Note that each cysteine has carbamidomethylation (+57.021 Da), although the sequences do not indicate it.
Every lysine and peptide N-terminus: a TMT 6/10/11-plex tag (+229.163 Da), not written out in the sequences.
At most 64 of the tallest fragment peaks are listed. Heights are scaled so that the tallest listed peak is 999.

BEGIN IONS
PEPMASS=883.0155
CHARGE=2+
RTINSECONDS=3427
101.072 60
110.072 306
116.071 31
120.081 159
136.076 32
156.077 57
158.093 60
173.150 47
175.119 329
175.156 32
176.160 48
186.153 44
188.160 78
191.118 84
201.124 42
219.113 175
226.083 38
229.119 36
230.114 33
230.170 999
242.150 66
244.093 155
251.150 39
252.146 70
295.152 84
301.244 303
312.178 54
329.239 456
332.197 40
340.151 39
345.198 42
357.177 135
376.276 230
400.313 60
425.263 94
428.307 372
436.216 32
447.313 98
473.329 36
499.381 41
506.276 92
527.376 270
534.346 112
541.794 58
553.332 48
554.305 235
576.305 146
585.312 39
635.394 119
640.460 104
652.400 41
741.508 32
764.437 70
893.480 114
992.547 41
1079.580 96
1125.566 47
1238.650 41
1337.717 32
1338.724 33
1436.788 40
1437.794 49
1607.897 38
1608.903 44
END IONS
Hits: {"VVVITQNIDELHR": "almost certain"}
PTMs: only the fixed ones
Monoisotopic mass: 1764.0097 Da
Precursor mass error: +3.8 ppm
Explained intensity: 60%
Bond coverage: 9 of 12
Protein match: NAD-dependent protein deacylase sirtuin-5, mitochondrial (Sirt5, Q8K2C6)
Residues: 135-147
Order not shown by the fragments: Q6-D9
Identified fragments: 101.072 is Imm-Q, 110.072 is Imm-H, 158.093 is y1-NH3, 175.119 is y1, 201.124 is internal ID-CO, 229.119 is internal ID, 230.114 is internal TQ, 230.170 is cleaved tag, 251.150 is internal LH, 295.152 is y2-NH3, 301.244 is a1, 312.178 is y2, 329.239 is b1, 400.313 is a2, 425.263 is y3, 428.307 is b2, 499.381 is a3, 527.376 is b3, 554.305 is y4, 640.460 is b4, 741.508 is b5, 1125.566 is y9, 1238.650 is y10, 1337.717 is y11, 1338.724 is y11 M+1, 1436.788 is y12, 1437.794 is y12 M+1

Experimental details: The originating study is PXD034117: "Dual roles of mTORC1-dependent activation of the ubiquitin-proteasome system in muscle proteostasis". Sample organism: Mus musculus. Recorded for this sample: material: skeletal muscle. Digested with trypsin. MS instrument: Q Exactive HF.